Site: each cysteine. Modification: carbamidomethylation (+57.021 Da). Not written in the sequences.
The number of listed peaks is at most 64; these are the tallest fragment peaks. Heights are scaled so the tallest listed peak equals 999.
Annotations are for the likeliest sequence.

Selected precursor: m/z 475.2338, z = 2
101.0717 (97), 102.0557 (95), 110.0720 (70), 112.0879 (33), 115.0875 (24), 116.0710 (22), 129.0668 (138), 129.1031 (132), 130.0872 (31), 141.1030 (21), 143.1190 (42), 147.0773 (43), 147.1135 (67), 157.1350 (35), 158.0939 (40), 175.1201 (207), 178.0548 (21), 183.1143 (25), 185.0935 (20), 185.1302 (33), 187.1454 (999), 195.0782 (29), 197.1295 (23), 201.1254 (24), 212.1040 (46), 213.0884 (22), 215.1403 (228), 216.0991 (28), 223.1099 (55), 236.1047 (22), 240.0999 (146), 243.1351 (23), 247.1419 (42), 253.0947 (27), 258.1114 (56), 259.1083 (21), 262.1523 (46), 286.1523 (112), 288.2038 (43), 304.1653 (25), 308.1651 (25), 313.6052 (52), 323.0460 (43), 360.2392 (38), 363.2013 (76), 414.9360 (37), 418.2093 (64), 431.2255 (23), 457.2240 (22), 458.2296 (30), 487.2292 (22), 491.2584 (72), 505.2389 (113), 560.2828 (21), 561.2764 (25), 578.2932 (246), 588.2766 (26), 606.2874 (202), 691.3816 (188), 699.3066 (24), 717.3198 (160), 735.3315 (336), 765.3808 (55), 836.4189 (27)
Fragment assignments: 175.1201 [y1+ +R]; 262.1523 [y2+ +S]; 363.2013 [y3+ +T]; 491.2584 [y4+ +Q]; 735.3315 [y6+ +DE]; 215.1403 [b2+ +TL]; 158.0939 [y1-NH3+]; 717.3198 [y6-H2O+]; 197.1295 [b2-H2O+]; 187.1454 [a2+]; 240.0999 [int. EQ-H2O]; 258.1114 [int. EQ]; 101.0717 [immonium Q]; 102.0557 [immonium E]; 112.0879 [immonium R-NH3]
Plausible peptides:
1. TLDEQTSR 75%
2. TLEDQTSR 20%

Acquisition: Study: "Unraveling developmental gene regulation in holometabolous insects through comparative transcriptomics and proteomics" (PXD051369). Derived from Bombyx mori. The protease used was trypsin. Which instrument and fragmentation? Orbitrap Exploris 480 and HCD.